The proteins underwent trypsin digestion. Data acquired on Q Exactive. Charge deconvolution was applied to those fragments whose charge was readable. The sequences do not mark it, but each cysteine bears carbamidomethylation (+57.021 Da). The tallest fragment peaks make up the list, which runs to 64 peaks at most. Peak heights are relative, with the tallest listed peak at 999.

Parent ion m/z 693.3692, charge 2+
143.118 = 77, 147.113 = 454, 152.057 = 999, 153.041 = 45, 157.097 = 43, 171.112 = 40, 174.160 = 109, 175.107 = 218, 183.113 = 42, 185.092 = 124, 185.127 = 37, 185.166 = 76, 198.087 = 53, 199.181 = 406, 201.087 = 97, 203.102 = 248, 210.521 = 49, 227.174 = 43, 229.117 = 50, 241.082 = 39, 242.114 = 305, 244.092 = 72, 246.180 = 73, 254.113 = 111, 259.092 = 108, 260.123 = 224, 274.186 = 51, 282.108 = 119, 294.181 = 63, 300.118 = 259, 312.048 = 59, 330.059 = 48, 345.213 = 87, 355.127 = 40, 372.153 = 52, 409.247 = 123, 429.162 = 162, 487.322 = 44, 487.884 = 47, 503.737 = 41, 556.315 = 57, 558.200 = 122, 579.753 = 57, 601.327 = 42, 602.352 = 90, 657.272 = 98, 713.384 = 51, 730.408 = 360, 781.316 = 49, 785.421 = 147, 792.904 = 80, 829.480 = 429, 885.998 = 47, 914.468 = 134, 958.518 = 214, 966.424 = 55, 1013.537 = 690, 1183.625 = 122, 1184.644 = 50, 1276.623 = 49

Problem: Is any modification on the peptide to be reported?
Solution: None.

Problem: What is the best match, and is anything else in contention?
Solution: TTGIVETQFVYK
Probability correct: 0.99
Other candidates: nothing close

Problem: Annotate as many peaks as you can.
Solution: 147.113: y1, 175.107: a2, 185.092: b2-H2O, 203.102: b2, 242.114: b3-H2O, 260.123: b3, 409.247: y3, 556.315: y4, 601.327: b6, 785.421: y6, 914.468: y7, 1013.537: y8, 1183.625: y10

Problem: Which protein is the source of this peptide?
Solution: Guanine nucleotide-binding protein alpha-16 subunit (gpa-16, Q9N2V6), residues 181 to 192.

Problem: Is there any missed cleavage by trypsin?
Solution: The peptide contains none.

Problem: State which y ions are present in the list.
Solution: y1, y3, y4, y6, y7, y8 and y10.